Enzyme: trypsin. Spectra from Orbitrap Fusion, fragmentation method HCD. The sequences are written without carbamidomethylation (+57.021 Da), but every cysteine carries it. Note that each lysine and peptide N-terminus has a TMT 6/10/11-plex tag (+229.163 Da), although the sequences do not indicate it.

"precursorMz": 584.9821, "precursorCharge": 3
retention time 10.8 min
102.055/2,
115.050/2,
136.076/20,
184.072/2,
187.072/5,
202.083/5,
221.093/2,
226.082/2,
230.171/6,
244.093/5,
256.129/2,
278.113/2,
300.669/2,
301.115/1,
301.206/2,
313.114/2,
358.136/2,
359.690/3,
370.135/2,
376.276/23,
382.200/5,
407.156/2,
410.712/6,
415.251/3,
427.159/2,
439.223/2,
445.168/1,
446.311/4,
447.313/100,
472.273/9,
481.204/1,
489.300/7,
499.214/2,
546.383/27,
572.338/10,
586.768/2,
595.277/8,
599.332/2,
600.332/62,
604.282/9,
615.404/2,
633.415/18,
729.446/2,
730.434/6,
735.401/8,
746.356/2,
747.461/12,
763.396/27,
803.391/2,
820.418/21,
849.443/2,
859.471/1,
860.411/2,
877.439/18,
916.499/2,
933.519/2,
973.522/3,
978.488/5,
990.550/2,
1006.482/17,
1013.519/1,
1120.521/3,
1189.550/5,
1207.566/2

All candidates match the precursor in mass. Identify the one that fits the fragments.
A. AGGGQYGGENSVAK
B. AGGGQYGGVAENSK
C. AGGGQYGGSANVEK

Answer: A
Count the b and y ions that match: 17 for A, 10 for B and 10 for C.

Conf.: 0.99
Fragment assignments:
102.06,E immonium
115.05,int(GG)
136.08,Y immonium
184.07,int(NS-H2O)
187.07,int(GE)
202.08,int(NS)
221.09,int(YG)
226.08,int(EN-H2O)
230.17,intact tag
244.09,int(EN)
278.11,int(YGG)
301.12,int(GEN)
301.21,b1
358.14,int(GGEN)
376.28,y1
407.16,int(YGGE)
415.25,b3
447.31,y2
472.27,b4
546.38,y3
572.34,a5
600.33,b5
615.40,y4-H2O
633.42,y4
729.45,y5-H2O
730.43,y5-NH3
735.40,a6
747.46,y5
763.40,b6
803.39,b7-NH3
820.42,b7
849.44,a8
859.47,y6-NH3
860.41,b8-NH3
877.44,b8
916.50,y7-NH3
933.52,y7
973.52,y8-NH3
978.49,a9
990.55,y8
1006.48,b9
1120.52,b10
1189.55,b11-H2O
1207.57,b11